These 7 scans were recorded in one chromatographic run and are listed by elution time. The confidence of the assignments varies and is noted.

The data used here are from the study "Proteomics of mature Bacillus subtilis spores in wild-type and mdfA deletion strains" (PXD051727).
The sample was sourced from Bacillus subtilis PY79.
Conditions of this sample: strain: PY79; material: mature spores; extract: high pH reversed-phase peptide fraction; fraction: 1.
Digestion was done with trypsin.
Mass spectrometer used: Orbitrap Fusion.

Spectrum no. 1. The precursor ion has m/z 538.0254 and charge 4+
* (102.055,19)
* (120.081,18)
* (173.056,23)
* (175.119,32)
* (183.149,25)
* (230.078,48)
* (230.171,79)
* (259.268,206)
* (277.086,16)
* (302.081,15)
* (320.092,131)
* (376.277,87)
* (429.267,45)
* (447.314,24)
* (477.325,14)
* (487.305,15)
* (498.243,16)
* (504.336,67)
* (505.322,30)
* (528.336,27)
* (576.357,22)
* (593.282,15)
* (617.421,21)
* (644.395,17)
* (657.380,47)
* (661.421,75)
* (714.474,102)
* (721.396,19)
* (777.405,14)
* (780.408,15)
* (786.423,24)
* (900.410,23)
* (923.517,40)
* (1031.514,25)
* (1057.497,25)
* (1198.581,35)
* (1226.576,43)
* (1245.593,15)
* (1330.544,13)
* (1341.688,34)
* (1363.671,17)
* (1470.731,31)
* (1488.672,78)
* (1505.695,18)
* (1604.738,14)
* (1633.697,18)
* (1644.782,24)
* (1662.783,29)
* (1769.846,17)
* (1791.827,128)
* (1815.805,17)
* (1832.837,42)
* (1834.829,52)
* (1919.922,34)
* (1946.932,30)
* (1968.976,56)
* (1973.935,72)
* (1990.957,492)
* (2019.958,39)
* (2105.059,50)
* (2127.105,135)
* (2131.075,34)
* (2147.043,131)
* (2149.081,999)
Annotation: no assignments
Possible peptides: unassigned

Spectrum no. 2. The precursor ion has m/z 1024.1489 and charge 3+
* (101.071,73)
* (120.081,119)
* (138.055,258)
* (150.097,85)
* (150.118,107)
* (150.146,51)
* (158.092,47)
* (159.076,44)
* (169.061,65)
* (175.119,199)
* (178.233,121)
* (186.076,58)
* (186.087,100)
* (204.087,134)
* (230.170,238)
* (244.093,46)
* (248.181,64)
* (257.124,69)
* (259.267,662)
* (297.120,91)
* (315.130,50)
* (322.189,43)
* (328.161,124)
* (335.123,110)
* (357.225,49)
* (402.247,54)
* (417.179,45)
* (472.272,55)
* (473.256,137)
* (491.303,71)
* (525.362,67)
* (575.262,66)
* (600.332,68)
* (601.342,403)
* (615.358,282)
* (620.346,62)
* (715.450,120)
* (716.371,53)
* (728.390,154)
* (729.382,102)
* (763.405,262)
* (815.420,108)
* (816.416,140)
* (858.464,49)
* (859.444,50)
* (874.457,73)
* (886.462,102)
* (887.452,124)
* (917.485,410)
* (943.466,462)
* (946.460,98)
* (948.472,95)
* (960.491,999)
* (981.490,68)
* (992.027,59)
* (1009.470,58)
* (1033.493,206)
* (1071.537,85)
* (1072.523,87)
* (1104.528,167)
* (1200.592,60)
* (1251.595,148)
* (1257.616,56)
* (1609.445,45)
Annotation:
* 175.119 = y1+ +R
* 402.247 = y3+ +QV
* 601.342 = y5+ +AQ
* 716.371 = y6+ +D
* 946.460 = y8+ +ET
* 1033.493 = y9+ +S
* 1104.528 = y10+ +A
* 1251.595 = y11+ +F
* 472.272 = b2+ +[TMT6plex]-QN
* 600.332 = b3+ +Q
* 728.390 = b4+ +Q
* 815.420 = b5+ +S
* 886.462 = b6+ +A
* 1072.523 = b8+ +GQ[Deamidated]
* 1200.592 = b9+ +Q
* 1257.616 = b10+ +G
* 158.092 = y1-NH3+
* 858.464 = a6+
* 315.130 = int(GQ[Deamidated]Q)
* 328.161 = int(AQQ)
* 101.071 = Q immonium
* 120.081 = F immonium
* 230.170 = cleaved tag
Possible peptides: {"[TMT6plex]-QNQQSAGQ[Deamidated]QGQFGTEFASETDAQQVR": "45%", "[TMT6plex]-QNQQSAGQQ[Deamidated]GQFGTEFASETDAQQVR": "45%"}

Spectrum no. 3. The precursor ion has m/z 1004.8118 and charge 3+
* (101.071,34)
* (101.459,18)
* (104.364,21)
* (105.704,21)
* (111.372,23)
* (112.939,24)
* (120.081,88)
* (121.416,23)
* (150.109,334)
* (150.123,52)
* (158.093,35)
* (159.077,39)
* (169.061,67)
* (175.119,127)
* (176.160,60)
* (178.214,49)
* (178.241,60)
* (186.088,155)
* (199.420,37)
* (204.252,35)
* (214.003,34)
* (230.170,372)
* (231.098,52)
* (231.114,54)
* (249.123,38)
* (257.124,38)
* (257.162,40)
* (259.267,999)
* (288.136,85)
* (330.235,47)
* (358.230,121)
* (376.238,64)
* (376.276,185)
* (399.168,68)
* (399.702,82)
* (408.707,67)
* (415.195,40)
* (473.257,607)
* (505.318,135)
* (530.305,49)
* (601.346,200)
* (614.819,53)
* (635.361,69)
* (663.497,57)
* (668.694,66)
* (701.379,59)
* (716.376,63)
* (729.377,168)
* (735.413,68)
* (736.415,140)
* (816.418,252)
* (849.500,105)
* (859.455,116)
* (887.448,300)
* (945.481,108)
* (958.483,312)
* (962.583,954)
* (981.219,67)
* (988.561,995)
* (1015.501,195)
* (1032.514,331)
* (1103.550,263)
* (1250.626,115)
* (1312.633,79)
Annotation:
* 175.119 = y1+ +R
* 530.305 = y4+ +QQV
* 601.346 = y5+ +A
* 945.481 = y8+ +ETN
* 1032.514 = y9+ +S
* 1103.550 = y10+ +A
* 1250.626 = y11+ +F
* 358.230 = b1+ +[TMT6plex]-Q
* 473.257 = b2+ +N[Deamidated]
* 729.377 = b4+ +QQ
* 816.418 = b5+ +S
* 887.448 = b6+ +A
* 958.483 = b7+ +A
* 1015.501 = b8+ +G
* 158.093 = y1-NH3+
* 257.162 = y2-NH3+
* 330.235 = a1+
* 701.379 = a4+
* 859.455 = a6+
* 257.124 = int(AGQ)
* 415.195 = int(QQSA)
* 101.071 = Q immonium
* 120.081 = F immonium
* 230.170 = cleaved tag
Possible peptides: {"[TMT6plex]-QN[Deamidated]QQSAAGQGQFGTEFASETNAQQVR": "98%"}

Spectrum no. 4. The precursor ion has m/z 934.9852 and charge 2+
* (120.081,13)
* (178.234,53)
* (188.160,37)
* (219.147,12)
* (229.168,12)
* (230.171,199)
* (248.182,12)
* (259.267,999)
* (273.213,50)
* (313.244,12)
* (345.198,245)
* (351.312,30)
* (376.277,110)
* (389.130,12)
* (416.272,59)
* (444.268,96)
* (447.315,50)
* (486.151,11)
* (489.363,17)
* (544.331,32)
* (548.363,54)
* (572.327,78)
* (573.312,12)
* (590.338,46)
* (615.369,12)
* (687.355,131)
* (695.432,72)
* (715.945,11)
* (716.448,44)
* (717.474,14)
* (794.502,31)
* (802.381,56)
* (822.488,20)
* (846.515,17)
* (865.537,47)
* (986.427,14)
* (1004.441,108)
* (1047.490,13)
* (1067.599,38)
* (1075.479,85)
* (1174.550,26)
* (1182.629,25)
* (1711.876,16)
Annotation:
* 376.277 = y1+ +K[TMT6plex]
* 447.315 = y2+ +A
* 548.363 = y3+ +T
* 695.432 = y4+ +F
* 794.502 = y5+ +V
* 865.537 = y6+ +A
* 1067.599 = y8+ +SD
* 1182.629 = y9+ +D
* 345.198 = b1+ +[TMT6plex]-D
* 444.268 = b2+ +V
* 572.327 = b3+ +Q
* 687.355 = b4+ +N[Deamidated]
* 802.381 = b5+ +D
* 1004.441 = b7+ +SD
* 1075.479 = b8+ +A
* 1174.550 = b9+ +V
* 986.427 = b7-H2O+
* 416.272 = a2+
* 544.331 = a3+
* 1047.490 = a8+
* 389.130 = int(DSDA)
* 120.081 = F immonium
* 230.171 = cleaved tag
Possible peptides: {"[TMT6plex]-DVQN[Deamidated]DSDAVFTAK[TMT6plex]": "95%", "[TMT6plex]-DVQ[Deamidated]NDSDAVFTAK[TMT6plex]": "5%"}

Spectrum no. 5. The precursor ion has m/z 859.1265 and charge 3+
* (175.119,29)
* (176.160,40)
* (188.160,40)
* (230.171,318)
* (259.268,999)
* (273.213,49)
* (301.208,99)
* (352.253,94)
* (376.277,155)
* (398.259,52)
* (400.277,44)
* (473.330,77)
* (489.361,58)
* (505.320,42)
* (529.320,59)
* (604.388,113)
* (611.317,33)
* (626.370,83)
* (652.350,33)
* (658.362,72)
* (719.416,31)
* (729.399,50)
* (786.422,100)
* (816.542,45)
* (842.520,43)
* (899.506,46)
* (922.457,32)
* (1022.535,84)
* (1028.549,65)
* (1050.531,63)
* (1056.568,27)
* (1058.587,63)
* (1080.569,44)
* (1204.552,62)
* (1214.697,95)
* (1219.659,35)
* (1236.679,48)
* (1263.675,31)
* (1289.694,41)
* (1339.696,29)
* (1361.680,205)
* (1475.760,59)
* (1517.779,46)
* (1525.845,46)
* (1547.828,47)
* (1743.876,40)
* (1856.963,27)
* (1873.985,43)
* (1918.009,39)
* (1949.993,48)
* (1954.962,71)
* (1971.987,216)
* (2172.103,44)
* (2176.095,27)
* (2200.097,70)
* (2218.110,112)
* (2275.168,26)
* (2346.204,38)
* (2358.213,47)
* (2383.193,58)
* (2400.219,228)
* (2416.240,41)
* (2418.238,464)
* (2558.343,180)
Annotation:
* 376.277 = y1+ +K[TMT6plex]
* 505.320 = y2+ +E
* 604.388 = y3+ +V
* 719.416 = y4+ +D
* 1058.587 = y7+ +PEI
* 1214.697 = y8+ +R
* 1547.828 = y11+ +PVD[Cation:Na]
* 1918.009 = y15+
* 2176.095 = y17+ +EE
* 2275.168 = y18+ +V
* 301.208 = b1+ +[TMT6plex]-A
* 400.277 = b2+ +V
* 529.320 = b3+ +E
* 658.362 = b4+ +E
* 729.399 = b5+ +A
* 786.422 = b6+ +G
* 899.506 = b7+ +I
* 1028.549 = b8+ +E
* 1361.680 = b11+ +PVD[Cation:Na]
* 1517.779 = b12+ +R
* 1743.876 = b14+ +PE
* 1856.963 = b15+ +I
* 1971.987 = b16+ +D
* 2200.097 = b18+ +VE
* 1954.962 = b16-NH3+
* 273.213 = a1+
* 2172.103 = a18+
* 230.171 = cleaved tag
Possible peptides: {"[TMT6plex]-AVEEAGIEPVDRPEIDVEK[TMT6plex] with a sodium ion in place of a proton (+21.982 Da); the site is not settled": "90%"}

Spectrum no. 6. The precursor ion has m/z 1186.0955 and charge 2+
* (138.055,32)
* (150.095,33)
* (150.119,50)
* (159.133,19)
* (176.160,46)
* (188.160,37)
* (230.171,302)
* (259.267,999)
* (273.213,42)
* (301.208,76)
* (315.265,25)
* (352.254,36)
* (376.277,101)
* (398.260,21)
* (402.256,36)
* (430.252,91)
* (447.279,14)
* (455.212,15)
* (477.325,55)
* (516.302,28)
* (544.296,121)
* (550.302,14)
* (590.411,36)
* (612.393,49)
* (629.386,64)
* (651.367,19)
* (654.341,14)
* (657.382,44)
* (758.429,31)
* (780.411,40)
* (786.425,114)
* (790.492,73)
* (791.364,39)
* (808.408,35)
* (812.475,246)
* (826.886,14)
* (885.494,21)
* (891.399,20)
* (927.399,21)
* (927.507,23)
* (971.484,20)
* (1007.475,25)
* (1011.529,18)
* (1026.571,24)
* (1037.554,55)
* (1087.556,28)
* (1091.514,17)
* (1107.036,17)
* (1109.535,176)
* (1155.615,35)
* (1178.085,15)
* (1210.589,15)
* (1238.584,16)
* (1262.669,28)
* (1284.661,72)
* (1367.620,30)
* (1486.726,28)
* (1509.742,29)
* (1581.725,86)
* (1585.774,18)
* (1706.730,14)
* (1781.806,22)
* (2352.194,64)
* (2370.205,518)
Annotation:
* 376.277 = y1+ +K[TMT6plex]
* 477.325 = y2+ +T
* 590.411 = y3+ +L
* 790.492 = y5+ +AE
* 927.507 = y6+ +D[Cation:Na]
* 1026.571 = y7+ +V
* 1155.615 = y8+ +E
* 1284.661 = y9+ +E
* 1486.726 = y11+ +SD
* 1585.774 = y12+ +V
* 971.484 = y15++ +NLE
* 301.208 = b1+ +[TMT6plex]-A
* 430.252 = b2+ +E
* 544.296 = b3+ +N
* 657.382 = b4+ +L
* 786.425 = b5+ +E
* 885.494 = b6+ +V
* 1087.556 = b8+ +SD
* 1581.725 = b12+
* 1781.806 = b14+ +AE
* 273.213 = a1+
* 402.256 = a2+
* 516.302 = a3+
* 629.386 = a4+
* 758.429 = a5+
* 230.171 = cleaved tag
Possible peptides: {"[TMT6plex]-AENLEVSDEEVDAELTK[TMT6plex] with a sodium ion in place of a proton (+21.982 Da) (unlocalised)": "90%"}

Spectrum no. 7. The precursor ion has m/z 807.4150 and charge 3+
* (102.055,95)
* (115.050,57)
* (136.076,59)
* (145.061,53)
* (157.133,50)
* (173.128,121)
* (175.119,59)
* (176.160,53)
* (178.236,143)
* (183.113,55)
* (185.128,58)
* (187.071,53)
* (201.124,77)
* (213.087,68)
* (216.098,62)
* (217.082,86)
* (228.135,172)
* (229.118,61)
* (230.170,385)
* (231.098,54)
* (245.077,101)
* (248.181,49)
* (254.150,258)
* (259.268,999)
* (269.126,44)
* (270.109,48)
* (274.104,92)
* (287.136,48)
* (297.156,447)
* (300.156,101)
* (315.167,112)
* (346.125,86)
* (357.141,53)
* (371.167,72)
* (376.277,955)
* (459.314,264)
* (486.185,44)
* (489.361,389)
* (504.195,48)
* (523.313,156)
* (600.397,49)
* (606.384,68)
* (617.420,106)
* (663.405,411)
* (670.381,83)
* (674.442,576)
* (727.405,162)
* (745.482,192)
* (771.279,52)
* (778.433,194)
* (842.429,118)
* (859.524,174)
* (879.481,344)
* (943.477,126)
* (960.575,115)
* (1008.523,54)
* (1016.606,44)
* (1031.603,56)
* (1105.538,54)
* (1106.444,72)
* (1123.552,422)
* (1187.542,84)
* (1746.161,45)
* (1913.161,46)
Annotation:
* 376.277 = y1+ +K[TMT6plex]
* 489.361 = y2+ +I
* 617.420 = y3+ +Q
* 674.442 = y4+ +G
* 745.482 = y5+ +A
* 859.524 = y6+ +N
* 960.575 = y7+ +T
* 1031.603 = y8+ +A
* 145.061 = b2+ +SG
* 274.104 = b3+ +E
* 504.195 = b5+ +TE
* 1106.444 = b11+
* 600.397 = y3-NH3+
* 357.141 = b4-H2O+
* 486.185 = b5-H2O+
* 269.126 = int(ATN-H2O)
* 287.136 = int(ATN)
* 300.156 = int(IAD)
* 346.125 = int(TED)
* 371.167 = int(NAGQ)
* 102.055 = E immonium
* 230.170 = cleaved tag
Possible peptides: {"SGETEDSTIADIAVATNAGQIK[TMT6plex]": "99%"}